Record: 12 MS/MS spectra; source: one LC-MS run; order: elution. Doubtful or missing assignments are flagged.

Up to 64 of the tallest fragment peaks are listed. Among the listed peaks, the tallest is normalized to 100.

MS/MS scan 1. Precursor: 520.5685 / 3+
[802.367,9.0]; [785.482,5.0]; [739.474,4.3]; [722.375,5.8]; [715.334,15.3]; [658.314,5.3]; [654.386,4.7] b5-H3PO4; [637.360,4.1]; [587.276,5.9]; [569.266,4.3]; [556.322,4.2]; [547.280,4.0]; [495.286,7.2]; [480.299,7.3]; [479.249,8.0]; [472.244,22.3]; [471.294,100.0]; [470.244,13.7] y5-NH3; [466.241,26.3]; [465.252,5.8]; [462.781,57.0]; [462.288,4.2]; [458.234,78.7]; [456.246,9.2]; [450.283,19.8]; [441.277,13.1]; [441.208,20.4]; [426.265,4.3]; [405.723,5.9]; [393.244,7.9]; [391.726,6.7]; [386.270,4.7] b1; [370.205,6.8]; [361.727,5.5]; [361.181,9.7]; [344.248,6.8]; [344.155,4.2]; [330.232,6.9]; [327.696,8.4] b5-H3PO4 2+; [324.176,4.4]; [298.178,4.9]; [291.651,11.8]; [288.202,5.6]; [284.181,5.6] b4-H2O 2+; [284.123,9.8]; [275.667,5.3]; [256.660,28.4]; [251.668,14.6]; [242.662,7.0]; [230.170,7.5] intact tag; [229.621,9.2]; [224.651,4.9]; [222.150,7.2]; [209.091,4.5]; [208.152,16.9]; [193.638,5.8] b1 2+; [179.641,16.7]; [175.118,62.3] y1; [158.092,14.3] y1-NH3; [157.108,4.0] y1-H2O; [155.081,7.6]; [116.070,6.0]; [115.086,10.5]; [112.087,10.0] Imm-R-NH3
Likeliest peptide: [+229.1629]-RAGAS[+79.9663]S[+79.9663]PGSPAGR
Confidence in the match: 50%
Could also be: [+229.1629]-RAGAS[+79.9663]SPGS[+79.9663]PAGR (confidence 25%)
The peaks do not settle the modification site.
Precursor neutral mass: 1558.684 Da

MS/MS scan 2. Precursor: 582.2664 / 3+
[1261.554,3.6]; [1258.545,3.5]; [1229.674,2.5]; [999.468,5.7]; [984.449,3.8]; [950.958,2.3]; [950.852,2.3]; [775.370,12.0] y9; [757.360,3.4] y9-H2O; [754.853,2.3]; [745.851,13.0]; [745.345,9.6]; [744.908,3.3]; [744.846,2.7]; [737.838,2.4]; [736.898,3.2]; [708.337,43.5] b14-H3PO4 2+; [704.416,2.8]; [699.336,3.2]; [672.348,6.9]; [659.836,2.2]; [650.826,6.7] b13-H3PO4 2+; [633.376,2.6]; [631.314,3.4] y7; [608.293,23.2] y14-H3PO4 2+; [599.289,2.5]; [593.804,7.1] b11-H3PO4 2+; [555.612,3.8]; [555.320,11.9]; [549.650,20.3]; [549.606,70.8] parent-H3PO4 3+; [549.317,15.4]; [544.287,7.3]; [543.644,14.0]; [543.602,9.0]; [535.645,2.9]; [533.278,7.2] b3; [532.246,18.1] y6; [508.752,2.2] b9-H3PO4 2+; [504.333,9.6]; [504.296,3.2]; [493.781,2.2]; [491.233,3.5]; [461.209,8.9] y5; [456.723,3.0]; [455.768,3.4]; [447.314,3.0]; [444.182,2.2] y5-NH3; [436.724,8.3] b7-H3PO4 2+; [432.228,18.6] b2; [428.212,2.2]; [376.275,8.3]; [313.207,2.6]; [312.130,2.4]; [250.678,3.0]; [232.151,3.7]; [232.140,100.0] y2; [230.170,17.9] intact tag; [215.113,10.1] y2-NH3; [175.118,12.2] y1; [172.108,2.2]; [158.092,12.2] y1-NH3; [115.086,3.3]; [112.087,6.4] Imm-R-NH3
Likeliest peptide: [+229.1629]-SDTGS[+79.9663]GRGSVAGGDGR
Confidence in the match: 95%
PTMs: a TMT 6/10/11-plex tag on the N-terminus and phosphorylation on S5 | Species: Chlamydomonas reinhardtii | Precursor neutral mass: 1743.777 Da

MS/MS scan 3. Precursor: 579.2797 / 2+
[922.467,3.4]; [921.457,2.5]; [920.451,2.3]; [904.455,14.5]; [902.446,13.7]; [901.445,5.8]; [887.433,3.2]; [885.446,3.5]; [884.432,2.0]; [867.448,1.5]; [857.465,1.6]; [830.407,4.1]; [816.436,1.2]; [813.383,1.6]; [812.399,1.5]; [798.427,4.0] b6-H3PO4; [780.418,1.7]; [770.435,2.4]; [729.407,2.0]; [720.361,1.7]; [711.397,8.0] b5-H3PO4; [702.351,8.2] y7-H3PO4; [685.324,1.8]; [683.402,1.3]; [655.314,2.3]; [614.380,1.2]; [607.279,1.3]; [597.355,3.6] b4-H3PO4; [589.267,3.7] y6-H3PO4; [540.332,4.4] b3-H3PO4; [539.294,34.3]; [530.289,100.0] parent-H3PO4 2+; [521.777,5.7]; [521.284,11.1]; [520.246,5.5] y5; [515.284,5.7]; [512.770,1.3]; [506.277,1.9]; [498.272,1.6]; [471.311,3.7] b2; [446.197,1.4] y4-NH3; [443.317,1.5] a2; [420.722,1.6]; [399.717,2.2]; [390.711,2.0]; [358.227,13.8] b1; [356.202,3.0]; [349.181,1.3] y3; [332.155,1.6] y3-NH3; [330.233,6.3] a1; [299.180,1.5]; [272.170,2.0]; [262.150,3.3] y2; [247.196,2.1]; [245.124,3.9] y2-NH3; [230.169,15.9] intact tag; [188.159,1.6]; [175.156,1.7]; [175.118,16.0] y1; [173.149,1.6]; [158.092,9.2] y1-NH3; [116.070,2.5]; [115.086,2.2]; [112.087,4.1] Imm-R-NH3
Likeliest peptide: [+229.1629]-QLS[+79.9663]GNSSR
Confidence in the match: 99%
PTMs: a TMT 6/10/11-plex tag on the N-terminus and phosphorylation on S3 | Species: Chlamydomonas reinhardtii | Precursor neutral mass: 1156.545 Da

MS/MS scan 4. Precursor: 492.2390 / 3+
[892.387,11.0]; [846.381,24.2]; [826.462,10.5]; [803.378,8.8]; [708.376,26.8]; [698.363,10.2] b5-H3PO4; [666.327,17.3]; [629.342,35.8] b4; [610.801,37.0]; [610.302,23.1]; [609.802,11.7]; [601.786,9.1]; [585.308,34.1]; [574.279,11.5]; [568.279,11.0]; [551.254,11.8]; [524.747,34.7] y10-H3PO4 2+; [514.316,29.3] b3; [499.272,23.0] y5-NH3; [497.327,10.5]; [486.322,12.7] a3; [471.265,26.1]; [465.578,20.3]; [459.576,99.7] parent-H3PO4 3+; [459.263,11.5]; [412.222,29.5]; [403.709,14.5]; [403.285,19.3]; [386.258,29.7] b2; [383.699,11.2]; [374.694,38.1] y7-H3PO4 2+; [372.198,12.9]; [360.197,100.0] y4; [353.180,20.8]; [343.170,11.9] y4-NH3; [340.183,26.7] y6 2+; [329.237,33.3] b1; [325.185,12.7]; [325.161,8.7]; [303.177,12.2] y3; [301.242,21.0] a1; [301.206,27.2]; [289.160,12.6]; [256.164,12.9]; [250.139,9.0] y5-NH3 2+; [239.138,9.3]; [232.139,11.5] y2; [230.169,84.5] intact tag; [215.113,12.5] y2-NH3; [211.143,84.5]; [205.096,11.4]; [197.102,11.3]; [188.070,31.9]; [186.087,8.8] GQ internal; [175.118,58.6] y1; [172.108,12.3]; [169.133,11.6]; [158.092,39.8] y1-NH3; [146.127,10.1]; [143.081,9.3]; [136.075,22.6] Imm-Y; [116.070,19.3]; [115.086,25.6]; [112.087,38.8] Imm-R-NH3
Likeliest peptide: [+229.1629]-VGQDS[+79.9663]YRGAGR
Confidence in the match: 99%
PTMs: a TMT 6/10/11-plex tag on the N-terminus and phosphorylation on S5 | Species: Chlamydomonas reinhardtii | Precursor neutral mass: 1473.695 Da

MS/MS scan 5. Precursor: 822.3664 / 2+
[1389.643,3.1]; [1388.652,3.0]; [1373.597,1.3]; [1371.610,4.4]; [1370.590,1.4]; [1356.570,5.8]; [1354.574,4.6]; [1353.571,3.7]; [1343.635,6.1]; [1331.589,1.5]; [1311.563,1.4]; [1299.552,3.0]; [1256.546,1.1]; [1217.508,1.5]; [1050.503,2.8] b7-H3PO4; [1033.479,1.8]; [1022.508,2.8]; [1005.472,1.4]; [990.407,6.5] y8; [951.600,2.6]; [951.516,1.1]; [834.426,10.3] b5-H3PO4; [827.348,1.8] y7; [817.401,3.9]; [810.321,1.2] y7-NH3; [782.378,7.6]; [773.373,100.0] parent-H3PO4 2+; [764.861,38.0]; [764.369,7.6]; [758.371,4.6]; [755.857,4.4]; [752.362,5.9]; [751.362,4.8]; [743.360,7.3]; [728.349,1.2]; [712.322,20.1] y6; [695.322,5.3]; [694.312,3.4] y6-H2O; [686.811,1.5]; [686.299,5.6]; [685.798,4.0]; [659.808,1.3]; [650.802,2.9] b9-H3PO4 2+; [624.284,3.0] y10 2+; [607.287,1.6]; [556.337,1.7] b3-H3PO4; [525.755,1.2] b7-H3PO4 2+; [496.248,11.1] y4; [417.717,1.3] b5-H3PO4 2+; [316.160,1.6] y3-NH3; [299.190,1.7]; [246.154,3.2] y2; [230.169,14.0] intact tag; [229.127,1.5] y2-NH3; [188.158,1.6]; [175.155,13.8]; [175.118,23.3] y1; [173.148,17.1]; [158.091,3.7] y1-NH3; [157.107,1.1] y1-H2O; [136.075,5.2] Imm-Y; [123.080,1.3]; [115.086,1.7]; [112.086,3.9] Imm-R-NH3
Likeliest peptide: [+229.1629]-S[+79.9663]TRYDSEYSAR
Confidence in the match: 95%
PTMs: a TMT 6/10/11-plex tag on the N-terminus and phosphorylation on S1 | Species: Chlamydomonas reinhardtii | Precursor neutral mass: 1642.718 Da

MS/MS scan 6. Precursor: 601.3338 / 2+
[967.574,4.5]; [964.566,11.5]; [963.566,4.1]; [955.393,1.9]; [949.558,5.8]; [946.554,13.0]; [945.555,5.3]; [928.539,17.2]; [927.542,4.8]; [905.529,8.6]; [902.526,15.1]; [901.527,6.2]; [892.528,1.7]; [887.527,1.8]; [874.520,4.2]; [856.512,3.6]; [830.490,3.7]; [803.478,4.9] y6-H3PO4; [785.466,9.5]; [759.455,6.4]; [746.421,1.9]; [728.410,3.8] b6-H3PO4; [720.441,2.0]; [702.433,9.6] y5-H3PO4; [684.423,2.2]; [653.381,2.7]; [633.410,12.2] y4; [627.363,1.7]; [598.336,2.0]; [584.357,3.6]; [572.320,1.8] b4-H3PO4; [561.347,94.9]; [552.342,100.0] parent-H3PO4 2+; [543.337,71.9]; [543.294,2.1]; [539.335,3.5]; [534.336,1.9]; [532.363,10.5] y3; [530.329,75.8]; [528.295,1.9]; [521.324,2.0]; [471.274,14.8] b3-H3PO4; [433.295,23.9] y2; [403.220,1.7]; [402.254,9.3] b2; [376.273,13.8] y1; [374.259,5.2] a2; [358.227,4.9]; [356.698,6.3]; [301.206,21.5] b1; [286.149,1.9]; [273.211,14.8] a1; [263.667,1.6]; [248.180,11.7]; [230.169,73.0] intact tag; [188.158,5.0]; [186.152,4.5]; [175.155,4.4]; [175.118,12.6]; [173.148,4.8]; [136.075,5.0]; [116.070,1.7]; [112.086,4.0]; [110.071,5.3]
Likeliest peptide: [+229.1629]-ATS[+79.9663]TVGK[+229.1629]
Confidence in the match: 95%
PTMs: a TMT 6/10/11-plex tag on the N-terminus, phosphorylation on S3 and a TMT 6/10/11-plex tag on K7 | Precursor neutral mass: 1200.653 Da

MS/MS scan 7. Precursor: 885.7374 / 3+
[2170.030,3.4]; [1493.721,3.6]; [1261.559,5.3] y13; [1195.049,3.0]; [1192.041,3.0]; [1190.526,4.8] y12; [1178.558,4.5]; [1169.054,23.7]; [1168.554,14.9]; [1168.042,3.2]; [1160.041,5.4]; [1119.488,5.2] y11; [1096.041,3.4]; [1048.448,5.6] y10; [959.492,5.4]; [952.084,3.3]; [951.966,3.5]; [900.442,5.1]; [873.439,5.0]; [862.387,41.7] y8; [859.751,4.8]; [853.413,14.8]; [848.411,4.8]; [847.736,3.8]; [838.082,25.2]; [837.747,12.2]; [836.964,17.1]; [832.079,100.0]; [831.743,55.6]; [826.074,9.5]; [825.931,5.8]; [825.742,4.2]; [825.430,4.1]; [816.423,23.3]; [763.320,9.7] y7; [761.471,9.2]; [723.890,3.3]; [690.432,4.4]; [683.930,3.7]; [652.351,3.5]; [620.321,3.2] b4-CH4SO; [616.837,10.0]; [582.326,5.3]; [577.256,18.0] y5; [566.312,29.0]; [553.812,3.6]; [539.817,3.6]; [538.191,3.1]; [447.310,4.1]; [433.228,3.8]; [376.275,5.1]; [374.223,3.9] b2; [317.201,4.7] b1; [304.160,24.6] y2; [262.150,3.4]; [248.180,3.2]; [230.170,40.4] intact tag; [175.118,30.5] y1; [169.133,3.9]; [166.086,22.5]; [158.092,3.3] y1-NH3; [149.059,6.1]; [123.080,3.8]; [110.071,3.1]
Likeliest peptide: [+229.1629]-SGM[+15.9949]YEK[+229.1629]GS[+79.9663]AAAADVGEGSEER
Confidence in the match: 65%
Could also be: [+229.1629]-SGM[+15.9949]Y[+79.9663]EK[+229.1629]GSAAAADVGEGSEER (confidence 30%)
The peaks do not settle the modification site.
Precursor neutral mass: 2654.190 Da

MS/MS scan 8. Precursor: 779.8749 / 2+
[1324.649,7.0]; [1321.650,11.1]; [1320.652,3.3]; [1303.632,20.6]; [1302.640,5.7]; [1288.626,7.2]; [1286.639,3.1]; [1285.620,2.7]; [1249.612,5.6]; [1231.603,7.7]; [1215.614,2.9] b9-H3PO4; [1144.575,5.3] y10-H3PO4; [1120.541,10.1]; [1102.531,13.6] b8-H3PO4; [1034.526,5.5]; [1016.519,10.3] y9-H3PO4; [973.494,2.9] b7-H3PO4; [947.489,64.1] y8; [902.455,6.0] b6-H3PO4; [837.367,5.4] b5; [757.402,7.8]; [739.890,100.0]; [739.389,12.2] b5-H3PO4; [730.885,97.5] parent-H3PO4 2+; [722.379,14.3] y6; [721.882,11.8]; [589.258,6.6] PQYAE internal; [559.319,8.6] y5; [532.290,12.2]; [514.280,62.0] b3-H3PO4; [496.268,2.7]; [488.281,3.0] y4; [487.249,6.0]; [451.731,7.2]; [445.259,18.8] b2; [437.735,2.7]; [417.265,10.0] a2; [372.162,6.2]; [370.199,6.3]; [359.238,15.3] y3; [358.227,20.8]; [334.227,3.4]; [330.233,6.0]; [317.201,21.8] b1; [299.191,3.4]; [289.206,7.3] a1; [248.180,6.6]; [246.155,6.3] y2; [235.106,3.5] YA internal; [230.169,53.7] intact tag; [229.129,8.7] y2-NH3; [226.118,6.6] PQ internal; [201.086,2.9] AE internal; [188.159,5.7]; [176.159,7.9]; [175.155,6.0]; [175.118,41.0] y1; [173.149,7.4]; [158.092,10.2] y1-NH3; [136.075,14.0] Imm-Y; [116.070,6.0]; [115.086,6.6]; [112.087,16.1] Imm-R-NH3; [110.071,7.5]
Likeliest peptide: [+229.1629]-SQS[+79.9663]PQYAEIAR
Confidence in the match: 99%
PTMs: a TMT 6/10/11-plex tag on the N-terminus and phosphorylation on S3 | Species: Chlamydomonas reinhardtii | Precursor neutral mass: 1557.735 Da

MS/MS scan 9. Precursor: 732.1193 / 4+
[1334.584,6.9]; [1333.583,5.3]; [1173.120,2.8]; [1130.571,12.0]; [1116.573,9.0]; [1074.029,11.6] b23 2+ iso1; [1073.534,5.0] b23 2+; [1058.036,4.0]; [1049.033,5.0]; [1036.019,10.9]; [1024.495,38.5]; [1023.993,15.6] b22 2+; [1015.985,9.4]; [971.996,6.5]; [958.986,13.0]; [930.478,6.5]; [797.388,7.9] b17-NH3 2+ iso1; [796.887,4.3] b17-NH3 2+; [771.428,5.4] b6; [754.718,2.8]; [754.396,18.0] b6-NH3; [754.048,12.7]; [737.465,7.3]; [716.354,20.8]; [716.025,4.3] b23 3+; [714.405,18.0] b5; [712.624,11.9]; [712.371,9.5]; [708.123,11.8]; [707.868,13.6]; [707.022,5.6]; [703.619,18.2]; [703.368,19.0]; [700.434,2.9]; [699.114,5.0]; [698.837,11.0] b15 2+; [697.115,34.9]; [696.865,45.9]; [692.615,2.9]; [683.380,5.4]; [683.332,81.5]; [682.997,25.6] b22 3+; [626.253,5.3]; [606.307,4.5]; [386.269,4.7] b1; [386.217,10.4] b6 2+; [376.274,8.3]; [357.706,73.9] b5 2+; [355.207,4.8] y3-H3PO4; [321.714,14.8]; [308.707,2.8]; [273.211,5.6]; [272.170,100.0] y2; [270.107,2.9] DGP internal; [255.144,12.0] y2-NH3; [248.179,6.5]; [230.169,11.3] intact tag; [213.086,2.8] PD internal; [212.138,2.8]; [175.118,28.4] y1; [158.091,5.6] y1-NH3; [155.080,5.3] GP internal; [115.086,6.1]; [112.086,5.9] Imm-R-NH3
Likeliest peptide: [+229.1629]-RVGGDGPGGGGGGADRGPAGPDVLLTT[+79.9663]PR
Confidence in the match: 90%
PTMs: a TMT 6/10/11-plex tag on the N-terminus and phosphorylation on T27 | Species: Chlamydomonas reinhardtii | Precursor neutral mass: 2924.448 Da

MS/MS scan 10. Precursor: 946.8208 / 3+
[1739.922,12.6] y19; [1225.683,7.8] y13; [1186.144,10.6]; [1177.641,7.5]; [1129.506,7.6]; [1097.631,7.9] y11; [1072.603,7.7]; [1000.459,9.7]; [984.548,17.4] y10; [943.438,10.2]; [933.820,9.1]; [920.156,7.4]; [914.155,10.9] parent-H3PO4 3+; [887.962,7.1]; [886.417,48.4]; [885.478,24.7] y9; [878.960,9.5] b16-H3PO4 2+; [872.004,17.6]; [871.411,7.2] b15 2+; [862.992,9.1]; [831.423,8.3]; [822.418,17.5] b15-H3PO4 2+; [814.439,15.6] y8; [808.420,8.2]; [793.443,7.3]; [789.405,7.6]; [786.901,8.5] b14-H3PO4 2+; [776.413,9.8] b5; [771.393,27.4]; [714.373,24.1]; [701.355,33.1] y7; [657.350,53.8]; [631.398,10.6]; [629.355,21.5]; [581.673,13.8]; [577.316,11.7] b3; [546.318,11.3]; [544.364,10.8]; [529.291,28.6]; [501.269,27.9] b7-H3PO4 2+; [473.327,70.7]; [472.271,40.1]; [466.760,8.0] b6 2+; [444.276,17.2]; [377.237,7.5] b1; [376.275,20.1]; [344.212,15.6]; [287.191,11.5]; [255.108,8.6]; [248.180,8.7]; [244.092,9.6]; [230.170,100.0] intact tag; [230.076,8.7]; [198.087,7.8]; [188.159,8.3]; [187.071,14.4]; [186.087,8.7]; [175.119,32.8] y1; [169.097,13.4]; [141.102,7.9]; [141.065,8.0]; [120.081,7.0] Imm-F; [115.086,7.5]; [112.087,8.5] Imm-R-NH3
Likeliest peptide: [+229.1629]-FAEAQRS[+79.9663]PAASTSGALVALPASAAER
Confidence in the match: 98%
PTMs: a TMT 6/10/11-plex tag on the N-terminus and phosphorylation on S7 | Species: Chlamydomonas reinhardtii | Precursor neutral mass: 2837.441 Da

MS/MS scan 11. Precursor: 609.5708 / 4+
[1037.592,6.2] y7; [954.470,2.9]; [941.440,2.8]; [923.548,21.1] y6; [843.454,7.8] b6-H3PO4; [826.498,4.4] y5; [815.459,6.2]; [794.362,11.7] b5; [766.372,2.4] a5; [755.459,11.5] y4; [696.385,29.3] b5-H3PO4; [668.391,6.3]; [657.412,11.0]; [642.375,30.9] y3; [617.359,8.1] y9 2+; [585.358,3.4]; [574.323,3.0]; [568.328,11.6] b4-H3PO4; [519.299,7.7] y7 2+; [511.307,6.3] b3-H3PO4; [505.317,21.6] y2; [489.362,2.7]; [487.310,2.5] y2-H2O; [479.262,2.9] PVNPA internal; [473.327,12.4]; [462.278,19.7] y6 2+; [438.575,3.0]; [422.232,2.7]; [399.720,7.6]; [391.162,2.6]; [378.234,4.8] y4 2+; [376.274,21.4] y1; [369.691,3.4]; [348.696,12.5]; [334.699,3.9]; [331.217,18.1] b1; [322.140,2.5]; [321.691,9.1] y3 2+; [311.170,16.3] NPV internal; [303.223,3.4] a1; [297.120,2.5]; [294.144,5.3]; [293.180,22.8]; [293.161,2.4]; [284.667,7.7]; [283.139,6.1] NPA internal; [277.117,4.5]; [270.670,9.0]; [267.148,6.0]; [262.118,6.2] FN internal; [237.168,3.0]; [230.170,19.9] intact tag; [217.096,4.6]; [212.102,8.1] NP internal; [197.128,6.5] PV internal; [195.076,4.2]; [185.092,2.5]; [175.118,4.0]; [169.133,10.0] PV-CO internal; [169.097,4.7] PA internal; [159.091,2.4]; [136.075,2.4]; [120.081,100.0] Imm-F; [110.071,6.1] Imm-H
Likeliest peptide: [+229.1629]-TPT[+79.9663]GQFFNPVNPALHEK[+229.1629]
Confidence in the match: 95%
Could also be: [+229.1629]-T[+79.9663]PTGQFFNPVNPALHEK[+229.1629] (confidence 5%)
The peaks do not settle the modification site.
PTMs: a TMT 6/10/11-plex tag on the N-terminus, phosphorylation on T3 and a TMT 6/10/11-plex tag on K17 | Species: Chlamydomonas reinhardtii | Precursor neutral mass: 2434.254 Da

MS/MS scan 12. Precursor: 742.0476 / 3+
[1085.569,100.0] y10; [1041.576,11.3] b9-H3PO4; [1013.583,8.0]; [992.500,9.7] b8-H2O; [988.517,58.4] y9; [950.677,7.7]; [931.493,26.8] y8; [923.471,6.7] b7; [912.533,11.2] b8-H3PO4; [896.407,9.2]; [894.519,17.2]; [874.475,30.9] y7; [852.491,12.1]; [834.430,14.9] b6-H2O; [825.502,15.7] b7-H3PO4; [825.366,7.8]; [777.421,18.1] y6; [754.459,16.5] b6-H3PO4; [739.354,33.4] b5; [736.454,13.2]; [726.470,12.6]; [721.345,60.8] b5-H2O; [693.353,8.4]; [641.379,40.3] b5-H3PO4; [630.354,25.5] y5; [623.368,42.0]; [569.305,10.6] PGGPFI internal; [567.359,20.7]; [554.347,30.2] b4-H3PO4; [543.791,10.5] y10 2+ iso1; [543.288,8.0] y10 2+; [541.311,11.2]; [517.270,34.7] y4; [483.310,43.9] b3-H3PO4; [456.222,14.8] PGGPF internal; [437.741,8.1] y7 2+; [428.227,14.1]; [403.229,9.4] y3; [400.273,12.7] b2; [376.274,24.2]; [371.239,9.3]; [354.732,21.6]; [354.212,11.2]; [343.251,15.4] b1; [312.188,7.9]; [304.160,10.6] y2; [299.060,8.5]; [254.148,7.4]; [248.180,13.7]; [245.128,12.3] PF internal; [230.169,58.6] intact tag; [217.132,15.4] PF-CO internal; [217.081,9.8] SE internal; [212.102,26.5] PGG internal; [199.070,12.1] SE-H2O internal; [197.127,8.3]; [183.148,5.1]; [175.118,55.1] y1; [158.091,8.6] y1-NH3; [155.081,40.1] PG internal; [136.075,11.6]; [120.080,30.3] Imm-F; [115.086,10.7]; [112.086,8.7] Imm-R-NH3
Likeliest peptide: [+229.1629]-LGT[+79.9663]ASLASEPGGPFINVER
Confidence in the match: 99%
PTMs: a TMT 6/10/11-plex tag on the N-terminus and phosphorylation on T3 | Species: Chlamydomonas reinhardtii | Precursor neutral mass: 2223.121 Da

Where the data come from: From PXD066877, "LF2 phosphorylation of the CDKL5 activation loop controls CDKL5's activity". Organism of origin: Chlamydomonas reinhardtii. The study asks how the kinase CDKL5 (LF5) is activated by LF2 and how its loss changes cilia in Chlamydomonas. Purified flagella from wild type and lf5 mutant cells, along with CDKL5 mutant and rescued strains, were compared by TMT-labelled proteomics and phosphoproteomics. Each run holds a TMT mix of several strains. The sample was digested using trypsin. Acquired with HCD fragmentation.